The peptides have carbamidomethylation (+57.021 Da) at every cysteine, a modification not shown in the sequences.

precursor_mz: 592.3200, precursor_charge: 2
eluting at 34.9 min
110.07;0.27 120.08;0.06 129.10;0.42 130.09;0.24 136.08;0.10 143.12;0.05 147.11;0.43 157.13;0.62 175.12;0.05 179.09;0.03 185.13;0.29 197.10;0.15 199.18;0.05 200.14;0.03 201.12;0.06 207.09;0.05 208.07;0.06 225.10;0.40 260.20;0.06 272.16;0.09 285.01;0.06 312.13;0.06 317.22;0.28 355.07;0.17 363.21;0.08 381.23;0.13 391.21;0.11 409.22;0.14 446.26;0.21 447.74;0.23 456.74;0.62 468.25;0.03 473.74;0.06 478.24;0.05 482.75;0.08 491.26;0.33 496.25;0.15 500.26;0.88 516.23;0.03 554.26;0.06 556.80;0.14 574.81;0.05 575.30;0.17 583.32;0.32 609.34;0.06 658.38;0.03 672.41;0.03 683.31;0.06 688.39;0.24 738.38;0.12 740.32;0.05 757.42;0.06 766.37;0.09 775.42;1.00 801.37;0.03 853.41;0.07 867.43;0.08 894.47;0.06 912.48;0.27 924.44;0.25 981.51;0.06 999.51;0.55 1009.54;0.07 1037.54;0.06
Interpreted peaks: 110.07 = imm H; 129.10 = y1-H2O; 130.09 = y1-NH3; 147.11 = y1; 157.13 = a2; 185.13 = b2; 197.10 = internal SH-CO; 201.12 = internal LS; 207.09 = internal SH-H2O; 225.10 = internal SH; 260.20 = y2; 272.16 = b3; 312.13 = internal SHS; 317.22 = y3; 381.23 = a4; 391.21 = b4-H2O; 409.22 = b4; 446.26 = y4; 447.74 = y8-H2O(2+); 456.74 = y8(2+); 478.24 = b5-H2O; 491.26 = y9-H2O(2+); 496.25 = b5; 500.26 = y9(2+); 556.80 = y10(2+); 575.30 = y5; 583.32 = prec-H2O(2+); 609.34 = b6; 688.39 = y6; 738.38 = b7; 775.42 = y7; 867.43 = b8; 894.47 = y8-H2O; 912.48 = y8; 924.44 = b9; 981.51 = y9-H2O; 999.51 = y9; 1009.54 = a10; 1037.54 = b10
Sequence: ALSHSIEEGLK (near certain, 99%)
Chemical formula: C51H86N14O18
Precursor error: +0.8 ppm
Intensity explained: 87%
Taxon: Homo sapiens
Neutral mass: 1182.625 Da
Order not shown by the fragments: none

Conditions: Material from Homo sapiens was analysed. Peptide fragmentation: HCD.